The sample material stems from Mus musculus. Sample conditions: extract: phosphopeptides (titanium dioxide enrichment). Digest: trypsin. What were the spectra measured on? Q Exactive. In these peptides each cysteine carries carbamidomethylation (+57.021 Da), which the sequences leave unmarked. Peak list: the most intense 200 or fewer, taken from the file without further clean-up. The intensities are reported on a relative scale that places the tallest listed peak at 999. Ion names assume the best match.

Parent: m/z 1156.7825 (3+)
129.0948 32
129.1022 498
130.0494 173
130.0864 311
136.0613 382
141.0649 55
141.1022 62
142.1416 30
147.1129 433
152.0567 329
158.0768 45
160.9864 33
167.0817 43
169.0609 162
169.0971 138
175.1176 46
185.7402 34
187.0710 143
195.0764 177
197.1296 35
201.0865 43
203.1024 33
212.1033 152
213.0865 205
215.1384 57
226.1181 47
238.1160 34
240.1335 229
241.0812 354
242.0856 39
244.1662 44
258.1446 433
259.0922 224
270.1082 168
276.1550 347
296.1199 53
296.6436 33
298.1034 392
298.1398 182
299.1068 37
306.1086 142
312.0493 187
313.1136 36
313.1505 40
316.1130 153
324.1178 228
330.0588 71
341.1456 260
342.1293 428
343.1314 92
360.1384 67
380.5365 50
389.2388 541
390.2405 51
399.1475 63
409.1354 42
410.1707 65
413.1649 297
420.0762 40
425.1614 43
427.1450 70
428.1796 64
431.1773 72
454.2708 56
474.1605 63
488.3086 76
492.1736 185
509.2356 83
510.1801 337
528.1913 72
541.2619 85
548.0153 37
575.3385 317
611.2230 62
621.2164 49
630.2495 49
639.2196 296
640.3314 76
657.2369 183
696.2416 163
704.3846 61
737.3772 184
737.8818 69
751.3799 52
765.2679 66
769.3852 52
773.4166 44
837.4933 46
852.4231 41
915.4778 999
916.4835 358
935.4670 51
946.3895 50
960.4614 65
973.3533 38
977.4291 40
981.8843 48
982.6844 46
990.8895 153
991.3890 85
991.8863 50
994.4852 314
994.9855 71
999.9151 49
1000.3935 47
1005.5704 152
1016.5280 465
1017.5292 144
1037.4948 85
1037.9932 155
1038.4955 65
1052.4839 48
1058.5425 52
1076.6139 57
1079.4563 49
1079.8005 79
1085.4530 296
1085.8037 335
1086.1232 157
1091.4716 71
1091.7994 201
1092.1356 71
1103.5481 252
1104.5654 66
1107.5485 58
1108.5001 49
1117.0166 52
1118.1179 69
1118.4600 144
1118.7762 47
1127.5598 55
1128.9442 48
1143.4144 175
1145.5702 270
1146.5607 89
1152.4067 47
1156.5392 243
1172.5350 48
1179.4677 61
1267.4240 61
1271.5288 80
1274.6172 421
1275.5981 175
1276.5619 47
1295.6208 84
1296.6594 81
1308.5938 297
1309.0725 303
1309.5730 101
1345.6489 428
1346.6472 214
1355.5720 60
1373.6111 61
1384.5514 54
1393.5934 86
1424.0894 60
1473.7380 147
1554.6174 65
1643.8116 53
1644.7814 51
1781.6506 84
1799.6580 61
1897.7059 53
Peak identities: 129.10: y1-H2O+; 130.09: y1-NH3+; 147.11: y1+; 169.06: b2-H2O+; 187.07: b2+; 201.09: int. AE; 212.10: int. PN; 241.08: int. EE-H2O; 242.09: int. EE-H2O isotope; 258.14: y2-H2O+; 259.09: int. EE; 276.16: y2+; 298.10: b3-H2O+; 299.11: b3-H2O+ isotope; 313.15: int. TPN; 316.11: b3+; 341.15: int. PNE; 342.13: int. EET-H2O; 343.13: int. EET-H2O isotope; 360.14: int. EET; 389.24: y3+; 390.24: y3+ isotope; 427.15: b4-H2O+; 428.18: int. PNES; 431.18: int. AEET; 488.31: y4+; 528.19: b5-H3PO4+; 575.34: y5+; 640.33: int. PNESVL; 657.24: b6-H3PO4+; 704.38: y6+; 737.38: y13++; 737.88: y13++ isotope; 915.48: y8+; 916.48: y8+ isotope; 994.49: y17++; 994.99: y17++ isotope; 1016.53: y9+; 1017.53: y9+ isotope; 1127.56: y10-H2O+; 1145.57: y10+; 1172.54: y20-NH3++; 1274.62: y11+; 1308.59: y23-H3PO4++; 1345.65: y12+; 1346.65: y12+ isotope; 1473.74: y13+
First choice: EGEET(ph)EGS(ph)EEEDRENDKAEETPNESVLEK 0.99
Elemental formula: C131H208N36O70P2 | Calculated mass: 3467.3298 Da | Mass error: -1.2 ppm | Bond coverage: 15 of 28 | Protein match: Nuclear autoantigenic sperm protein (Nasp, Q99MD9) | Location: 459-487 | Neutral mass: 3467.326 Da | Order taken from the database: E1-G2, E4-D12, R13-D16, P22-N23